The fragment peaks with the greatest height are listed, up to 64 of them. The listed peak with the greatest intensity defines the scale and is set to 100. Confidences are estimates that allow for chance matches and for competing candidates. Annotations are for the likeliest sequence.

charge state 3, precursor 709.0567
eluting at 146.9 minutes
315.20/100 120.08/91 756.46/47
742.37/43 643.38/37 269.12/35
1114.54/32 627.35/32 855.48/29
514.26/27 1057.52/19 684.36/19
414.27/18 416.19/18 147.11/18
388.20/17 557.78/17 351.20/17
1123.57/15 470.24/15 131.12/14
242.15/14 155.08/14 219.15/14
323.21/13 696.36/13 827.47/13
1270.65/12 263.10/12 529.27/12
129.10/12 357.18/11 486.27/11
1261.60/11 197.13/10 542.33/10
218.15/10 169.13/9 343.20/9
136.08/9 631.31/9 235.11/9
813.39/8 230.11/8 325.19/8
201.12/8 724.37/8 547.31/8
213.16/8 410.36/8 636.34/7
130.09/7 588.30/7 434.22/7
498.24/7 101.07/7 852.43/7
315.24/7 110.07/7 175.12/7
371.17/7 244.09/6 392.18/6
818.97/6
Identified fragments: 101.07: Imm-Q; 120.08: Imm-F; 129.10: y1-H2O; 130.09: y1-NH3; 136.08: Imm-Y; 147.11: y1; 155.08: b2; 169.13: internal-PV-CO; 197.13: internal-PV; 201.12: y2-NH3; 213.16: internal-VL; 218.15: y2; 230.11: internal-TQ; 269.12: internal-PGN; 315.20: y3; 323.21: a4; 325.19: internal-QVP; 343.20: internal-LTQ; 351.20: b4; 392.18: internal-YID; 414.27: y4; 416.19: internal-PGNF; 486.27: a5; 514.26: b5; 542.33: y5; 627.35: b6; 643.38: y6; 724.37: b7-H2O; 742.37: b7; 756.46: y7; 1123.57: b11; 1270.65: b12
Candidates:
- PGPVYIDIPGNFVLTQVPAK - confident, 99%
Error: -6.4 ppm | Cleavages seen: 14 of 19

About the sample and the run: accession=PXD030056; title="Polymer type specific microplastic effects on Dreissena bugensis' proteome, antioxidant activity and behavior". Species: Dreissena rostriformis bugensis. The sample: material: digestive gland. The proteins had been digested by trypsin. For these measurements the instrument was Q Exactive HF-X.